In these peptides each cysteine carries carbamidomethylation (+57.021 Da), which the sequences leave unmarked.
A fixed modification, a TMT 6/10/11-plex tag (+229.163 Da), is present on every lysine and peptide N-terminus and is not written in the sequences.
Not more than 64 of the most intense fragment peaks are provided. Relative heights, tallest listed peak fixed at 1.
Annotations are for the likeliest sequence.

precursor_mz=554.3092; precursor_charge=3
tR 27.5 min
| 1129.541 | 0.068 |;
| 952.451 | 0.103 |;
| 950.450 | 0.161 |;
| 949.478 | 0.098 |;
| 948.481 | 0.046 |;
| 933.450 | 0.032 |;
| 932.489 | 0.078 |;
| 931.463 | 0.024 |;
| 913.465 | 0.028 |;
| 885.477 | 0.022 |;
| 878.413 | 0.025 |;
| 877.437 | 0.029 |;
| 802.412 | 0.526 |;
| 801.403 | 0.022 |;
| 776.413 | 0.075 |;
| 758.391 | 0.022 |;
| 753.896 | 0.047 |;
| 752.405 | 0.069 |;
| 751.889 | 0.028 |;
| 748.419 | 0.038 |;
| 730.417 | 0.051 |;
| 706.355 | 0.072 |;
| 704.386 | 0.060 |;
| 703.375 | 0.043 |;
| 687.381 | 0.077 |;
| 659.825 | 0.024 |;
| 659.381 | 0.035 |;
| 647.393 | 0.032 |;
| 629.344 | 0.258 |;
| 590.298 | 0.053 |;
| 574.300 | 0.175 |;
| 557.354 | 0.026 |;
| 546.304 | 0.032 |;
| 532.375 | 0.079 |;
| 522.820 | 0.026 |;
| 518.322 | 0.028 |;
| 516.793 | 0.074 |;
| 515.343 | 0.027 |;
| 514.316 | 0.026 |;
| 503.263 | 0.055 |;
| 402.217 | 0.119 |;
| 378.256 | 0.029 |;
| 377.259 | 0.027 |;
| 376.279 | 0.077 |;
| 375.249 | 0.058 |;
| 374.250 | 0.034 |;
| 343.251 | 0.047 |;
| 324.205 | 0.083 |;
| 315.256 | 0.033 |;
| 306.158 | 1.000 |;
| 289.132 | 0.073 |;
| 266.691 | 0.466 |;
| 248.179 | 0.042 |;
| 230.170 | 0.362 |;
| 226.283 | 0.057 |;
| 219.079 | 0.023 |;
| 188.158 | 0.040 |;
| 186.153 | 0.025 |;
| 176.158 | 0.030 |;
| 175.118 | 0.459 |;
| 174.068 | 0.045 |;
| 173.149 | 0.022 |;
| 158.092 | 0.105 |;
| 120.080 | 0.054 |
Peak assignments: 175.118 -> y1 +R | 532.375 -> y2 +K | 266.691 -> y2++ | 647.393 -> y3 +N[+0.9840] | 324.205 -> y3++ | 516.793 -> y6++ +FHT | 574.300 -> y7++ +D | 343.251 -> b1 +L | 514.316 -> b3 +GN | 629.344 -> b4 +D | 776.413 -> b5 +F | 913.465 -> b6 +H | 1129.541 -> b8 +TN[+0.9840] | 158.092 -> y1-NH3 | 515.343 -> y2-NH3 | 758.391 -> b5-H2O | 315.256 -> a1 | 748.419 -> a5 | 885.477 -> a6 | 120.080 -> imm(F) | 230.170 -> tag ion
Proposed peptide: LGNDFHTN[+0.9840]KR
Conf.: 99%
Mods: deamidation on N8
Monoisotopic mass: 1659.9098 Da
Precursor error: -2.5 ppm
Share of listed intensity explained: 41%
Bond coverage: 8 of 9
From protein: Small ribosomal subunit protein eS17 (RPS17, P08708)
Protein positions: 24-33
Protein's organism: Homo sapiens
Observed mass: 1659.906 Da

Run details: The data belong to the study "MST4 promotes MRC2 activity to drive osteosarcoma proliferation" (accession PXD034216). Organism(s): Homo sapiens. Peptides were produced with trypsin as the protease. Fragmentation: HCD; instrument: Orbitrap Fusion.